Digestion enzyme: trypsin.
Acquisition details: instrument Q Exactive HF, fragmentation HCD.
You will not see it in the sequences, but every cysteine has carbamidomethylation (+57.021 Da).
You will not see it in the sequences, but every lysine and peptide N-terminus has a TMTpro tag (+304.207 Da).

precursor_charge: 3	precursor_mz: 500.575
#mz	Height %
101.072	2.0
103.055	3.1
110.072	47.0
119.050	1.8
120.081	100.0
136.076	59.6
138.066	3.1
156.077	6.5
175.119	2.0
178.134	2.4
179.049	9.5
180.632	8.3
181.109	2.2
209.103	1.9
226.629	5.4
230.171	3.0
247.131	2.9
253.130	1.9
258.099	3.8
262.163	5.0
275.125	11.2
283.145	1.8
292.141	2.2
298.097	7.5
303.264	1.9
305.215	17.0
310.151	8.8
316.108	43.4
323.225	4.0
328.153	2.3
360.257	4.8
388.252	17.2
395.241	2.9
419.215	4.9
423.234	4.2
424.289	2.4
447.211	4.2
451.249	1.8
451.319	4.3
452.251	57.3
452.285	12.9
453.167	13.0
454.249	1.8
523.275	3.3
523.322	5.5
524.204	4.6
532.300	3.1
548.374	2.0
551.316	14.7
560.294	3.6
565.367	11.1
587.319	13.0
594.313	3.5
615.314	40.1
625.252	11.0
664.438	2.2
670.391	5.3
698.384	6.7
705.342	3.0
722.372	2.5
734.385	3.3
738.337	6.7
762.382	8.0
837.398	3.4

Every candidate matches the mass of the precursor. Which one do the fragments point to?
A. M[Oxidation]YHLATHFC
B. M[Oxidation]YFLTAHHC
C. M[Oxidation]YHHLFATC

B fits best.

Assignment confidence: very high
What each peak is:
ion	m/z
y_1	179.05
y_2	316.11
y_3	453.17
y_4	524.20
y_5	625.25
y_6	738.34
b_1	452.25
b_2	615.31
b_3	762.38
y_2-18	298.10
b_2-64	551.32
b_3-64	698.38
a_2	587.32
a_3	734.39
internal AH-28	181.11
internal AH	209.10
internal HH-28	247.13
internal HH	275.13
internal TAH-18	292.14
internal TAH	310.15
internal LTAH	423.23
internal TAHH	447.21
immonium H	110.07
immonium F	120.08
immonium Y	136.08
whole tag	305.22